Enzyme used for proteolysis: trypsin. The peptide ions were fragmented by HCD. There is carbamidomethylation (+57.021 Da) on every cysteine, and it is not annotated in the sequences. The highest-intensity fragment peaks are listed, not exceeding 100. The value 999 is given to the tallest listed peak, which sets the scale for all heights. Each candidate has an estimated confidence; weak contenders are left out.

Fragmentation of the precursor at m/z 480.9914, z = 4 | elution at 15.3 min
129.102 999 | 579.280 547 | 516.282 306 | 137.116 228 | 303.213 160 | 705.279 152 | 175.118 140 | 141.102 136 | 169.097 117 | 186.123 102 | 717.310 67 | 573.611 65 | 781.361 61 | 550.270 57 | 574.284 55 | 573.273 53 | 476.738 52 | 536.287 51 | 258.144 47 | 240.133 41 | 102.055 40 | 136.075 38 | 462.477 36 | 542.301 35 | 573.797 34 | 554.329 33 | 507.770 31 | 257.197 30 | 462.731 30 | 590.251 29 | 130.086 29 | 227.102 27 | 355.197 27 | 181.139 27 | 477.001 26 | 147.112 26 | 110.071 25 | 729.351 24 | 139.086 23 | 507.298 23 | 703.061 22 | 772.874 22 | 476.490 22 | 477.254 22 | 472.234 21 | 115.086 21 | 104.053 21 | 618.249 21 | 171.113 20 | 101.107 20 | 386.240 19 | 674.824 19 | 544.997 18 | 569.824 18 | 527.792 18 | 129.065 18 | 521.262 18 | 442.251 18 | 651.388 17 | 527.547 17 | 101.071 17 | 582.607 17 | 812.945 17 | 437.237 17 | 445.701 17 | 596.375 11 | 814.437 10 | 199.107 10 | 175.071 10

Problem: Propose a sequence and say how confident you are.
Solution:
- GKSSGRSDDNRESLEKR (prob. 99%)

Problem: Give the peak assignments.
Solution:
175.118 y1+ +R
303.213 y2+ +K
516.282 y8++
573.797 y9++ +D
674.824 y11++ +SD
521.262 y13+++ +GR
550.270 y14+++ +S
579.280 y15+++ +S
186.123 b2+ +GK
445.701 b9++
507.770 y8-NH3++
772.874 y13-NH3++
169.097 b2-NH3+
476.490 precursor-H2O++++
476.738 precursor-NH3++++
101.107 imm. K
102.055 imm. E